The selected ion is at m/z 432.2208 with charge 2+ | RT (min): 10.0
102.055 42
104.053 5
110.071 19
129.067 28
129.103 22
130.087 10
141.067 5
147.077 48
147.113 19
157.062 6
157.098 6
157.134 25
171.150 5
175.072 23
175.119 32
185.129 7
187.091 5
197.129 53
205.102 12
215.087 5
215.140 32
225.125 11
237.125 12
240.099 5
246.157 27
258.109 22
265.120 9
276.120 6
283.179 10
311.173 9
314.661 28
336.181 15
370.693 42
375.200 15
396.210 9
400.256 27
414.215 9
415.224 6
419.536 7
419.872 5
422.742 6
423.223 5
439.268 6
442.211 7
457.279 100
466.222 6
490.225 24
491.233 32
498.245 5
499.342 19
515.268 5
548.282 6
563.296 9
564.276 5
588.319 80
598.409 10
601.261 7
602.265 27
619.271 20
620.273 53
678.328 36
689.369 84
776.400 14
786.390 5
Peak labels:
ion	m/z
y1 +K	147.113
y4 +PGV	400.256
y5 +G	457.279
y6 +M	588.319
y7 +T	689.369
y8 +S	776.400
b2 +SS	175.072
b3 +T	276.120
y1-18	129.103
y1-17	130.087
y7-18^2	336.181
b2-18	157.062
b3-18	258.109
a2	147.077
internal GPGV	311.173
immonium M	104.053
Peptide matches:
  SSTMGPGVK, high
Molecular formula: C35H62N10O13S | Matched intensity: 39% | Protein: Large ribosomal subunit protein uL1 (rplA, A0A1M6LZI2) | Measured neutral mass: 862.427 Da

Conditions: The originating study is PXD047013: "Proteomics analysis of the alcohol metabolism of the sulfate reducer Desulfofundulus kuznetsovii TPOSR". Biological source: Desulfofundulus sp. TPOSR. Conditions of this sample: strain: TPOSR (DSM 110707); genome: GCF_011393055.1; material: cells; treatment: lactate (20 mM) as electron donor; time: mid-exponential phase. Proteins were subjected to digestion with trypsin. The spectra come from Orbitrap Exploris 480, and fragmentation was by HCD.